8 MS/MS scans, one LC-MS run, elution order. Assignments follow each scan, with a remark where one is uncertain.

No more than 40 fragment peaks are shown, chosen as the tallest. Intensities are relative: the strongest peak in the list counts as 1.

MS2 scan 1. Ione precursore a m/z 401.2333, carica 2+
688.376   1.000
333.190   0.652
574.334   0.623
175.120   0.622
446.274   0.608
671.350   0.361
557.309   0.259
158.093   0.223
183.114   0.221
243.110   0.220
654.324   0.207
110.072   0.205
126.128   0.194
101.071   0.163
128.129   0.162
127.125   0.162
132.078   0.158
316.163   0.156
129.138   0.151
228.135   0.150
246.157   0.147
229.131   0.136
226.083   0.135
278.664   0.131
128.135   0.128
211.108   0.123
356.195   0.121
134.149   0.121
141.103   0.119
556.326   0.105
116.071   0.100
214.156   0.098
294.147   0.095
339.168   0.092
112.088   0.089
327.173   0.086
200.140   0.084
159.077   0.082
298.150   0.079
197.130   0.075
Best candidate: INQLSAR, probability 0.98
Peaks accounted for: imm. Q 101.07; imm. R-NH3 112.09; y1-NH3 158.09; internal SA 159.08; y1 175.12; a2 200.14; b2-NH3 211.11; b2 228.14; y2-NH3 229.13; internal NQ 243.11; y2 246.16; y5-H2O 2+ 278.66; y3-NH3 316.16; y3 333.19; b3-NH3 339.17; b3 356.20; y4 446.27; y5-H2O 556.33; y5-NH3 557.31; y5 574.33; y6-NH3 671.35; y6 688.38

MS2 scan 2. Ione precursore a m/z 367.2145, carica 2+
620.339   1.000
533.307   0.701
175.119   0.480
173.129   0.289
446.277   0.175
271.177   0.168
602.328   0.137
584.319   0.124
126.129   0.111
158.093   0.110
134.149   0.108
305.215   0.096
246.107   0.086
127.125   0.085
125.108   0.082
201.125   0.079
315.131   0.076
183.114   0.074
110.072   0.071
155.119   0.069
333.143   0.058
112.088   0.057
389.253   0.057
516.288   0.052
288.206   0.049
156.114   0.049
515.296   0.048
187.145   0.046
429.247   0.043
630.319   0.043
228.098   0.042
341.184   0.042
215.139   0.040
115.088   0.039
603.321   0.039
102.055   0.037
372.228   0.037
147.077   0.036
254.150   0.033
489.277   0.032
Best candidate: LSSGTLR, probability 0.50; LSSGTIR, probability 0.50
Mass alone cannot separate the I and L versions.
Peaks accounted for, taking the likeliest candidate: imm. R-NH3 112.09; y1-NH3 158.09; a2 173.13; y1 175.12; b2-H2O 183.11; internal TL-CO 187.15; b2 201.13; internal TL 215.14; y2-NH3 271.18; y2 288.21; internal SSGT 333.14; y3-NH3 372.23; y3 389.25; y4-NH3 429.25; y4 446.28; y5-H2O 515.30; y5-NH3 516.29; y5 533.31; y6-H2O 602.33; y6-NH3 603.32; y6 620.34

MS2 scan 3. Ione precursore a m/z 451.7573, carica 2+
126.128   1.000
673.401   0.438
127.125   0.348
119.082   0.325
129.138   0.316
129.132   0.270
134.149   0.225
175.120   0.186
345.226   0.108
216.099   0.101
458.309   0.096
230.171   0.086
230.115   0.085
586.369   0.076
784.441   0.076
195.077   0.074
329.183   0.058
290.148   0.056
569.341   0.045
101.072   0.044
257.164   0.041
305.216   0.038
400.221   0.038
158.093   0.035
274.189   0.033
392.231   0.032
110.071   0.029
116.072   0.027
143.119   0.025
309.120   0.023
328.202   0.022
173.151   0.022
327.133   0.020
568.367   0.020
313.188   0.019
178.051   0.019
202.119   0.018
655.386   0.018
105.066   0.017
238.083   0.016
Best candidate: TQSQLAVR, probability 0.98
Peaks accounted for: imm. Q 101.07; y1-NH3 158.09; y1 175.12; a2 202.12; b2 230.12; y2-NH3 257.16; y2 274.19; internal QLA 313.19; y3-NH3 328.20; internal SQL 329.18; y3 345.23; y7-H2O 2+ 392.23; internal SQLA 400.22; y4 458.31; y5-NH3 569.34; y5 586.37; y6-H2O 655.39; y6 673.40; y7-NH3 784.44

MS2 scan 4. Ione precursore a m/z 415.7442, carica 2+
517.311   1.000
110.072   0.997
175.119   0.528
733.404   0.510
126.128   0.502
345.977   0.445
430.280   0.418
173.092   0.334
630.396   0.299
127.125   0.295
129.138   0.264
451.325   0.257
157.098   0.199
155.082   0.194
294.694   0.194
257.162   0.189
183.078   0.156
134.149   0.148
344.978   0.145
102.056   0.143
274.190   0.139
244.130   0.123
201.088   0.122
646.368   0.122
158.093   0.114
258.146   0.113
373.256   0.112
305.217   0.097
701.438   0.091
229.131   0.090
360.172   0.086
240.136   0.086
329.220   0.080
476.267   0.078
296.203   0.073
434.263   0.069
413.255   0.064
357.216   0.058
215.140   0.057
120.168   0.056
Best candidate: EALSGVVR, probability 0.90
Peaks accounted for: a1 102.06; internal GV 157.10; y1-NH3 158.09; a2 173.09; y1 175.12; b2-H2O 183.08; b2 201.09; internal LSG-H2O 240.14; internal SGV 244.13; y2-NH3 257.16; internal LSG 258.15; y2 274.19; internal LSGV 357.22; y3 373.26; y4-NH3 413.26; y4 430.28; y5 517.31; y6 630.40; y7 701.44

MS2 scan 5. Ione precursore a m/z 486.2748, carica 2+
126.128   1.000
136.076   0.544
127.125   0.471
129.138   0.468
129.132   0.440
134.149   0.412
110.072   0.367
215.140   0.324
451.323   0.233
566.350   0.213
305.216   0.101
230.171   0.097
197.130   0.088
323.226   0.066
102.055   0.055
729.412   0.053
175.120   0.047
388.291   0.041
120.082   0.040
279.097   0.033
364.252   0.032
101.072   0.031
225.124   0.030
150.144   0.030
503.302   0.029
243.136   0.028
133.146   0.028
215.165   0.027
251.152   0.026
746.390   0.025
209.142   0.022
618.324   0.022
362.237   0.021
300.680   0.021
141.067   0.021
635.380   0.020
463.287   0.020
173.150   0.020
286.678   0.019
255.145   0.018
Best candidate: unknown

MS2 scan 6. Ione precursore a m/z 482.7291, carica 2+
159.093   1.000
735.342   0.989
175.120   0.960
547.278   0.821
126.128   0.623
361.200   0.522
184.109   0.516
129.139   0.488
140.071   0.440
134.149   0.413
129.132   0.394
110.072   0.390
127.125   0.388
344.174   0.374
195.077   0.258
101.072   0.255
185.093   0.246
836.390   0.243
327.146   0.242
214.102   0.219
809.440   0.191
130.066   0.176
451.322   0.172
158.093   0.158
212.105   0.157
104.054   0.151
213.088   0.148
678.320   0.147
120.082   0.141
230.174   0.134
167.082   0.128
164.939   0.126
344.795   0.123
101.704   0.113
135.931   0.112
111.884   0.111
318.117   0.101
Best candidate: QTGMWWR, probability 0.98
Peaks accounted for: a1 101.07; imm. M 104.05; y1-NH3 158.09; imm. W 159.09; y1 175.12; b2-H2O 212.11; b2-NH3 213.09; y2-NH3 344.17; y2 361.20; y3 547.28; y4 678.32; y5 735.34; y6 836.39

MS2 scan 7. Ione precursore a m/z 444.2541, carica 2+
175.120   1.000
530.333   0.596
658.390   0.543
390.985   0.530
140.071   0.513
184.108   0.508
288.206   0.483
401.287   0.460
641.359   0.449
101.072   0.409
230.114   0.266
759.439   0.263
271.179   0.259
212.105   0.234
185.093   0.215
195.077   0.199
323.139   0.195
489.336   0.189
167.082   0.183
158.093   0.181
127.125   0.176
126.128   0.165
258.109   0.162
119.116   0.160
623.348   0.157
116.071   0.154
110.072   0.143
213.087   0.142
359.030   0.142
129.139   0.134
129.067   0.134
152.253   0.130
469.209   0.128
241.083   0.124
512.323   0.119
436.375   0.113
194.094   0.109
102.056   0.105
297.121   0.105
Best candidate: QTQEILR, probability 0.98
Peaks accounted for: a1 101.07; imm. E 102.06; y1-NH3 158.09; y1 175.12; b2-H2O 212.11; b2-NH3 213.09; b2 230.11; internal QE 258.11; y2-NH3 271.18; y2 288.21; y3 401.29; b4-H2O 469.21; y4-H2O 512.32; y4 530.33; y5-NH3 641.36; y5 658.39; y6 759.44

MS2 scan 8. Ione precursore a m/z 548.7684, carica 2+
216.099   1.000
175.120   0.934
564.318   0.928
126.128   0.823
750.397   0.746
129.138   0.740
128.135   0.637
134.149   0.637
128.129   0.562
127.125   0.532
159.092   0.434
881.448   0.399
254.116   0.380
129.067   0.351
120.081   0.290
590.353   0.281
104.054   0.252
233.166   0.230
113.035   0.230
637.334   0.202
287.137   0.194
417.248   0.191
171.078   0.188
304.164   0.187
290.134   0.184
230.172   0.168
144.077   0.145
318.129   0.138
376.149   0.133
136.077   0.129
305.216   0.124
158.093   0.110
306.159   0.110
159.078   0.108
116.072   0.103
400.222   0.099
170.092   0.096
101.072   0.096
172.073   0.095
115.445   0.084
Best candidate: TNMWFLER, probability 0.95
Peaks accounted for: imm. M 104.05; imm. F 120.08; y1-NH3 158.09; imm. W 159.09; y1 175.12; b2 216.10; y2-NH3 287.14; internal MW-CO 290.13; y2 304.16; internal MW 318.13; y3-NH3 400.22; y3 417.25; y4 564.32; y5 750.40; y6 881.45

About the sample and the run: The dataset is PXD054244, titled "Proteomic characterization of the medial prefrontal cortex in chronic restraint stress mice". Source species: Mus musculus. The peptides come from proteins digested with trypsin. Tandem mass spectra were obtained on Orbitrap Fusion Lumos.